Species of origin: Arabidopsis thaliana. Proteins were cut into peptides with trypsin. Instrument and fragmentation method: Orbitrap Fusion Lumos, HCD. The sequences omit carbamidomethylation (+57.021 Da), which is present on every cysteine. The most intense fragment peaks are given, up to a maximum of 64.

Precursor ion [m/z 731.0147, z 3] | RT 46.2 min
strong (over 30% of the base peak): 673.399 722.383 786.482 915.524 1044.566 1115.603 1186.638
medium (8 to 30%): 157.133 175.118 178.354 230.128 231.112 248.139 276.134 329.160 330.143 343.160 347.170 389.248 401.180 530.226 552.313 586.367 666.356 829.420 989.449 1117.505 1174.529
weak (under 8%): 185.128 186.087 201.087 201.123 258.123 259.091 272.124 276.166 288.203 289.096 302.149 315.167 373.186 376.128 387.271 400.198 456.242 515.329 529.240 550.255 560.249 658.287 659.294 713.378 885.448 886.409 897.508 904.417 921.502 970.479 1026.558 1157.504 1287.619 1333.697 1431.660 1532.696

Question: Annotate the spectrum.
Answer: 157.133 -> a2+, 175.118 -> y1+, 185.128 -> b2+, 276.166 -> y2+, 289.096 -> int CGA, 315.167 -> int GSLG, 376.128 -> int SCGA, 389.248 -> y3+, 550.255 -> y8-H2O++, 552.313 -> y4+, 560.249 -> b6+, 666.356 -> y5+, 829.420 -> y6+, 886.409 -> b10-H2O+, 904.417 -> b10+, 989.449 -> y7+, 1117.505 -> y8+, 1157.504 -> y9-NH3+, 1174.529 -> y9+, 1287.619 -> y10+, 1431.660 -> y12+

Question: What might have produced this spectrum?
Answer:
1) AISCGAVTGSLGQCYNYLTR | confident

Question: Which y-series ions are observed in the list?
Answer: y1, y2, y3, y4, y5, y6, y7, y8, y9, y10 and y12.

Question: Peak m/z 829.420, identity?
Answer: m/z 829.420 is assigned as y6+, that is, the last 6 residues (YNYLTR), charge 1+.